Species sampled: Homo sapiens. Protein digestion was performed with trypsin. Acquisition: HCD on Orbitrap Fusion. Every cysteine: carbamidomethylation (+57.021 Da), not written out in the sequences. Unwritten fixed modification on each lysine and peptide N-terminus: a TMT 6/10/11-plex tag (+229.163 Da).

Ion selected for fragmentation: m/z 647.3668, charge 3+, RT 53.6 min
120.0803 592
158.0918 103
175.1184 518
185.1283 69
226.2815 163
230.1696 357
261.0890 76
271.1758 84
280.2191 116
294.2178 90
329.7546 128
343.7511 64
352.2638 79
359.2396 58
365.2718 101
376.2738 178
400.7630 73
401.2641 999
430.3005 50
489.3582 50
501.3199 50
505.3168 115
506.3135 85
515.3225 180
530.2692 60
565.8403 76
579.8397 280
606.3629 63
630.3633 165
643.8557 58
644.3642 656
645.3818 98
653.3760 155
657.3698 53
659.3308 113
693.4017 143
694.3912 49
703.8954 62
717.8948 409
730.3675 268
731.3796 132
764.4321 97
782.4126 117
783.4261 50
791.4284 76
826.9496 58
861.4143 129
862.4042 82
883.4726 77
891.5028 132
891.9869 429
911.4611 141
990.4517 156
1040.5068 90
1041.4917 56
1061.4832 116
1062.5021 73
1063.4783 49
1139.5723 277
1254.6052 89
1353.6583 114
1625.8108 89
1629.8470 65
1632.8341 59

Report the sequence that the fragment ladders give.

The neutral mass is 1939.079 Da for the 3+ precursor at m/z 647.3668.

With water plus a proton (19.018) as the starting point, the y ladder from the C-terminus reads:
y1 175.1184: +156.1006 = R
y3 359.2396: +184.1212 = maybe A + L/I; order not shown
y4 506.3135: +147.0739 = F
y5 653.3760: +147.0625 = F
y6 782.4126: +129.0366 = E
y7 911.4611: +129.0485 = E
y8 1040.5068: +129.0457 = E
y9 1139.5723: +99.0655 = V
y10 1254.6052: +115.0329 = D
y11 1353.6583: +99.0531 = V
How far from the last y ion to MH+? 586.43 = K(+229.16) with the terminal +229.16

Sequence with mass gaps: KVDVEEEFF[gap 184.1212]R.

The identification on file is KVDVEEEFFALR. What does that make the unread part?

AL weighs 184.121, for the gap of 184.1212.
The peptide's calculated mass is 1939.082 Da.

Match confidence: almost certain, 99%
Fragment matches: F immonium = 120.0803, y1-NH3 = 158.0918, y1 = 175.1184, internal AL = 185.1283, intact tag = 230.1696, y2-NH3 = 271.1758, b1++ = 294.2178, b2++ = 343.7511, y3 = 359.2396, b3++ = 401.2641, y4 = 506.3135, b5++ = 515.3225, b6++ = 579.8397, b7++ = 644.3642, y5 = 653.3760, b8++ = 717.8948, y6 = 782.4126, b9++ = 791.4284, b10++ = 826.9496, y7 = 911.4611, y8 = 1040.5068, y9 = 1139.5723, y10 = 1254.6052, y11 = 1353.6583